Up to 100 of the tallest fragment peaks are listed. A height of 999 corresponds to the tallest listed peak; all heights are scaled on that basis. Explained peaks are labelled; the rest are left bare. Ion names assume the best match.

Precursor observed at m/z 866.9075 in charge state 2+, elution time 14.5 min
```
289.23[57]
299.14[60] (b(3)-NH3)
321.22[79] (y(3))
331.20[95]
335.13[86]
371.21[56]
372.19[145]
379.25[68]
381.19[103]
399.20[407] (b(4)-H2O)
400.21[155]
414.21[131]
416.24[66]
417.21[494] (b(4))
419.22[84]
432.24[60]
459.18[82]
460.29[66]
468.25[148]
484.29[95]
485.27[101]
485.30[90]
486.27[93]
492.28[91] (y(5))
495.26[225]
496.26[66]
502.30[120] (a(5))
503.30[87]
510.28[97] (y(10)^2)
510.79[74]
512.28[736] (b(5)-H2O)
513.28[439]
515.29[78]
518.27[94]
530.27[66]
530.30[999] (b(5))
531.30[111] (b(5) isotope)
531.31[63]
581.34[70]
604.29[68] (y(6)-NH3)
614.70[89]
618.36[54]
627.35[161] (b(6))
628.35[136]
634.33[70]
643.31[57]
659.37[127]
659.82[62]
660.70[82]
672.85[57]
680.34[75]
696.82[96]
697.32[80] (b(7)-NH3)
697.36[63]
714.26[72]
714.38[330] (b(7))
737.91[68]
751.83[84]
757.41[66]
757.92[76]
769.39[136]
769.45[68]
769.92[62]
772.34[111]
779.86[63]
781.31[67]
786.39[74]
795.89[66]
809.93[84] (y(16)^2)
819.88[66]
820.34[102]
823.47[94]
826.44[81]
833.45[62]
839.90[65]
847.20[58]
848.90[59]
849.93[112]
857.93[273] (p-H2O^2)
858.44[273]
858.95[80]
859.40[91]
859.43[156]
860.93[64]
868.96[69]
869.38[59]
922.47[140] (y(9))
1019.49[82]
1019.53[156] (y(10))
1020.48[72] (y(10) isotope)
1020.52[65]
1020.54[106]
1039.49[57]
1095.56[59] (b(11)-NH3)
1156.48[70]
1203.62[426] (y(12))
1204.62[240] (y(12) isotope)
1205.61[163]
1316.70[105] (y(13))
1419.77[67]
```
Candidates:
* NSNTLPSPPGFEGNSSK (99%)
Theoretical neutral mass: 1731.8064 Da; Share of listed intensity explained: 43%; Cleavages seen: 8 of 16; Source protein: ER membrane protein complex subunit 4 (EMC4, P53073); Protein positions: 26-42; Taxon: Saccharomyces cerevisiae; Precursor neutral mass: 1731.800 Da; Cleavage: one end was not made by the enzyme; Order not shown by the fragments: S2-T4, P9-E12, G13-N14, S15-K17

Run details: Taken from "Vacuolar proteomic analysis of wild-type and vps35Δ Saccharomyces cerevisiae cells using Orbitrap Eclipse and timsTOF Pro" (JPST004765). The sample was taken from Saccharomyces cerevisiae. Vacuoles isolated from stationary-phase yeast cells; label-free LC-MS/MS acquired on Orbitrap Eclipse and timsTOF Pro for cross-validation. Sample details: strain: BY4741; material: isolated vacuoles; genotype: wild type; time: stationary phase. Digestion protease: trypsin. Fragments were measured at unit resolution, so match them within 0.5 m/z.